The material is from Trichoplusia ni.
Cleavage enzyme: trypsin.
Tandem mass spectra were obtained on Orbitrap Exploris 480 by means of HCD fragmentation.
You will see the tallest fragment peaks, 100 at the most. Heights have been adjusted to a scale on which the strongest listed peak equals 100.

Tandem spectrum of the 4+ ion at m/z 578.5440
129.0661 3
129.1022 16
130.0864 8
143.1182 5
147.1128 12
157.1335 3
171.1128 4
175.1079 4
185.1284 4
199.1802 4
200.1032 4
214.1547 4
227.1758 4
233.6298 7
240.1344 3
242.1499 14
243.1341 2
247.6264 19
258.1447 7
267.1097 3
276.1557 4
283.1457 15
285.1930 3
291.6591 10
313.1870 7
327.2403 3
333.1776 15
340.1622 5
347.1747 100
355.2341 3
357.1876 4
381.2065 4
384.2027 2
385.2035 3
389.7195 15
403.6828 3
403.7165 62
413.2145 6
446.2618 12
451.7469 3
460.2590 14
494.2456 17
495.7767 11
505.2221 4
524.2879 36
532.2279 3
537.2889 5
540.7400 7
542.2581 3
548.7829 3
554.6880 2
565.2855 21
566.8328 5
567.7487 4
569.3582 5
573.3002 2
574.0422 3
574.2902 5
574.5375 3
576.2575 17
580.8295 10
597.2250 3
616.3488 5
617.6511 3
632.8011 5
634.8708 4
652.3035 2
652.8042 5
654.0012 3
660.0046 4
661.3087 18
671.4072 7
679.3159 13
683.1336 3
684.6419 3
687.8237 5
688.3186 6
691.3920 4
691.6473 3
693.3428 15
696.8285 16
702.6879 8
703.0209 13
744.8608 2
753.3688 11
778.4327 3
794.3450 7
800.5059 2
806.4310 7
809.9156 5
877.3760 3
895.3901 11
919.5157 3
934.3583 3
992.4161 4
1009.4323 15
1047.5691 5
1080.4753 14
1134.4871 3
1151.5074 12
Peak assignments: y1 +K 147.11, y2 +E 276.16, y3 +H 413.21, y4 +E 542.26, y5 +H 679.32, y5(2+) 340.16, y6 +D 794.35, y7 +T 895.39, y8 +N 1009.43, y8(2+) 505.22, y9 +A 1080.48, y9(2+) 540.74, y10 +A 1151.51, y10(2+) 576.26, y11(2+) +L 632.80, y12(2+) +G 661.31, y13(2+) +A 696.83, y14(2+) +L 753.37, y15(2+) +L 809.92, b3 +RAE 357.19, b4 +H 494.25, b4(2+) 247.63, b5 +A 565.29, b5(2+) 283.15, b6 +Q 693.34, b6(2+) 347.17, b7 +L 806.43, b7(2+) 403.72, b8 +L 919.52, b8(2+) 460.26, b9(2+) +A 495.78, b10 +G 1047.57, b10(2+) 524.29, b11(2+) +L 580.83, b12(2+) +A 616.35, y1-H2O 129.10, y1-NH3 130.09, y2-H2O 258.14, y7-H2O 877.38, y8-NH3 992.42, y9-NH3(2+) 532.23, y10-NH3 1134.49, y10-NH3(2+) 567.75, y12-H2O(2+) 652.30, y13-H2O(2+) 687.82, y13-NH3(2+) 688.32, y14-NH3(2+) 744.86, b8-NH3(2+) 451.75, a5 537.29, a7 778.43, parent-H2O(4+) 574.04, parent-NH3(4+) 574.29, int. AG 129.07, int. GL-CO 143.12, int. LA-CO 157.13, int. GL 171.11, int. LA 185.13, int. LL-CO 199.18, int. AQ 200.10, int. QL-CO 214.15, int. LL 227.18, int. QL 242.15, int. EH 267.11, int. AQL 313.19, int. QLL 355.23, parent-NH3(4+)+i 574.54
Proposed peptides:
1) RAEHAQLLAGLAANTDHEHEK (confidence 0.99)
Mods: none | Elemental formula: C97H155N33O33 | Error: +0.2 ppm | Cleavages seen: 18 of 20 | Taxon: Trichoplusia ni | Measured neutral mass: 2310.147 Da | Specificity: one end was not made by the enzyme